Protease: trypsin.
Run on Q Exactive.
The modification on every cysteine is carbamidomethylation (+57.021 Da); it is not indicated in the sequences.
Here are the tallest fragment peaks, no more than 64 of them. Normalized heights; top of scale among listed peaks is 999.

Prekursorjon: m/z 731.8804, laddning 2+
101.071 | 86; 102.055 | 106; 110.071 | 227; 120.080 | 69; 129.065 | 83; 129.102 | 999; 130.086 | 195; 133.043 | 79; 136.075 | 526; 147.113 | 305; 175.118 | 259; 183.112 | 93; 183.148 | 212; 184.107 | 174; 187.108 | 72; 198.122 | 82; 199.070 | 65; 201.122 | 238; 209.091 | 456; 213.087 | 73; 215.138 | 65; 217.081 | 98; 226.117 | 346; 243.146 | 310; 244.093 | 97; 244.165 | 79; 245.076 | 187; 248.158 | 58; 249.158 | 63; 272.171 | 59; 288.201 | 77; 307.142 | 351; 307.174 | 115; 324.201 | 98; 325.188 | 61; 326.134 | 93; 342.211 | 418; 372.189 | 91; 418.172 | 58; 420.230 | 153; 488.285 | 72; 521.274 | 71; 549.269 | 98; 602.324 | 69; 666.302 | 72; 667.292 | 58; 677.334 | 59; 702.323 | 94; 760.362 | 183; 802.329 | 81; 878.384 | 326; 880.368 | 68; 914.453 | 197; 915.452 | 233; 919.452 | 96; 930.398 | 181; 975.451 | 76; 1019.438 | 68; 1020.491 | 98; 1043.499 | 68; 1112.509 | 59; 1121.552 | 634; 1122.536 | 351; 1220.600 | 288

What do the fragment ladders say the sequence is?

The precursor sits at m/z 731.8804 with charge 2+, so the neutral mass is 1461.746 Da.

Series: y; read from: C-terminus; start: water plus a proton (19.018):
y1 147.113: +128.095 = K
y2 307.142: +160.029 = C(+57.02)
y3 420.230: +113.088 = L/I
y4 549.269: +129.039 = E
y5 677.334: +128.065 = Q
y7 919.452: +242.118 = perhaps E + L/I, or K + N, or N + Q (order unknown)
y8 1020.491: +101.039 = T
y9 1121.552: +101.061 = T
From the end of the y ladder to the whole peptide (MH+): 341.20 = an unassigned stretch

b series (read from the N-terminus; start 1.007, a proton):
b2 243.146: +242.139 = perhaps E + L/I, or K + N (order unknown)
b3 342.211: +99.065 = V

Partial sequence: [gap 242.139]VTT[gap 242.118]QELCK. Each L may be isoleucine.

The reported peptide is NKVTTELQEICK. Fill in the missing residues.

NK accounts for the 242.139 gap (calc. 242.138).
EL accounts for the 242.118 gap (calc. 242.127).
The peptide's calculated mass is 1461.750 Da.

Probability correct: 99%
Peak labels:
101.071: immonium Q
102.055: immonium E
129.102: y1-H2O
130.086: y1-NH3
133.043: immonium C(cam)
147.113: y1
226.117: b2-NH3
243.146: b2
307.142: y2
324.201: b3-H2O
325.188: b3-NH3
342.211: b3
420.230: y3
549.269: y4
677.334: y5
919.452: y7
1020.491: y8
1121.552: y9
1220.600: y10